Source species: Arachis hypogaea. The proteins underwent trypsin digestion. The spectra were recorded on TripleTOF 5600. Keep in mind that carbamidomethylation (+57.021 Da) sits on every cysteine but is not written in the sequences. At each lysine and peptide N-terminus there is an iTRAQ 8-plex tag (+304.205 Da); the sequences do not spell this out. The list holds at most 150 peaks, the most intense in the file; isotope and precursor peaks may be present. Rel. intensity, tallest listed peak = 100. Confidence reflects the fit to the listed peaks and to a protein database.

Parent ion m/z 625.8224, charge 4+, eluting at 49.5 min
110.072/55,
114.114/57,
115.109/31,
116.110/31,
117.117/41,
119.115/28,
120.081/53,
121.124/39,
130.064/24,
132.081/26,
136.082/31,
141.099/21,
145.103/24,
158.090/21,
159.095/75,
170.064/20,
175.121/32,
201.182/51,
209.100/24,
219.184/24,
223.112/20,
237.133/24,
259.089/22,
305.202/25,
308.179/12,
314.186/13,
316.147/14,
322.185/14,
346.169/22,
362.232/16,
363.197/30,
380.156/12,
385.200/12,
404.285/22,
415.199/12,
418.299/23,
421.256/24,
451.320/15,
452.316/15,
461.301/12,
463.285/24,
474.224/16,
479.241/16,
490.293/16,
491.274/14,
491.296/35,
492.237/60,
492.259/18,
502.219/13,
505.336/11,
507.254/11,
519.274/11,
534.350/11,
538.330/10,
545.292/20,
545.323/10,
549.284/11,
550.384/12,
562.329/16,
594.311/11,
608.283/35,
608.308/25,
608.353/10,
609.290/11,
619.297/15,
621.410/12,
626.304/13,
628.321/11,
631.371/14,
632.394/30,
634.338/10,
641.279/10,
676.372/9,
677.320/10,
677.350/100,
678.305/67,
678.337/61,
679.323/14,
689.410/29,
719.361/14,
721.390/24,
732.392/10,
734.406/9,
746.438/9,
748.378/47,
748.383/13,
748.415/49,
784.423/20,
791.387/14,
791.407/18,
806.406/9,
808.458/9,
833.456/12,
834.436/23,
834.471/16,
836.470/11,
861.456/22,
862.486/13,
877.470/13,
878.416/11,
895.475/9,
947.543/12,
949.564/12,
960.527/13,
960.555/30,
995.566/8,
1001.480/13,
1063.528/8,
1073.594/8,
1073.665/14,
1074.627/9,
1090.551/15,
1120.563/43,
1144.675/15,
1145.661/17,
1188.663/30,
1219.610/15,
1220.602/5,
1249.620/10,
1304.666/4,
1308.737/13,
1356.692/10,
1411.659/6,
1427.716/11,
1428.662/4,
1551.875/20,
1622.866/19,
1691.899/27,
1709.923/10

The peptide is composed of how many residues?
20 residues in total.

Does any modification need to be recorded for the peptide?
No, there is none to report.

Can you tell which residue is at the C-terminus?
The residue is arginine (R).

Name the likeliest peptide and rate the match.
WADALVIAHVGNASLWESTR (confidence 0.99)

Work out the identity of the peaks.
immonium H (110.07), reporter ion (114.11), reporter ion (115.11), reporter ion (116.11), reporter ion (117.12), reporter ion (119.12), y1-NH3+ (158.09), y1+ (175.12), y3-NH3+ (346.17), y3+ (363.20), internal-VIAH (421.26), y4-H2O+ (474.22), b1+ (491.30), y4+ (492.24), b2+ (562.33), b3+ (677.35), b4+ (748.38), y6+ (791.41), b6+ (960.56), y9+ (1063.53), y10+ (1120.56), b8+ (1144.68), y11+ (1219.61), y12+ (1356.69), y13+ (1427.72), b12+ (1551.88), b13+ (1622.87), b14-H2O+ (1691.90), b14+ (1709.92)

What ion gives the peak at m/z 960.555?
m/z 960.555 = b6+; the first 6 residues (WADALV), charge 1+.